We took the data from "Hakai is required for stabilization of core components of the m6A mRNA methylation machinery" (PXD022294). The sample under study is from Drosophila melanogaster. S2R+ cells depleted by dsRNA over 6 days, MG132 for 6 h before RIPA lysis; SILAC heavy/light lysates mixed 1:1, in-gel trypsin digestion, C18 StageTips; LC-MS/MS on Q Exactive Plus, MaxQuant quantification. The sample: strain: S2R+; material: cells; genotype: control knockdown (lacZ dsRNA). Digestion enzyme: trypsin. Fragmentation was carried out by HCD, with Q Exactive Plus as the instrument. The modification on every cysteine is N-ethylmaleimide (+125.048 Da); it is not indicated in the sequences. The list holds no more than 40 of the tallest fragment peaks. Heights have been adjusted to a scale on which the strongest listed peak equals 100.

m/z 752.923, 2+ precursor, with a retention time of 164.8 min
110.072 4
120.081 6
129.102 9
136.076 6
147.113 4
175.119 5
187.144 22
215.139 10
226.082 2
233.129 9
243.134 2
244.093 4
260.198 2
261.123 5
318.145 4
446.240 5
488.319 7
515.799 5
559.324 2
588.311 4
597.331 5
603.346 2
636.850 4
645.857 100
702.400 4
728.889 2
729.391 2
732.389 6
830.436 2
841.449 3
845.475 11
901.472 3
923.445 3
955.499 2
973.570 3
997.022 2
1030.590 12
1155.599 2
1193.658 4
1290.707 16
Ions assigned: 175.119 = y1, 488.319 = y4, 603.346 = y5, 732.389 = y6, 845.475 = y7, 973.570 = y8, 1030.590 = y9, 515.799 = y9(2+), 1193.658 = y10, 597.331 = y10(2+), 1290.707 = y11, 645.857 = y11(2+), 702.400 = y12(2+), 215.139 = b2, 636.850 = y11-18(2+), 187.144 = a2, 233.129 = int. PY-28, 243.134 = int. LE, 261.123 = int. PY, 318.145 = int. PYG, 446.240 = int. PYGK, 559.324 = int. PYGKL, 136.076 = immonium Y
Peptide candidates:
  TLPYGKLEDILSR - 99%
Formula: C68H113N17O21 | Cleavages seen: 10 of 12 | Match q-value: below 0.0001 | Protein match: E3 ubiquitin-protein ligase Ufd4 (Ufd4, Q9VL06)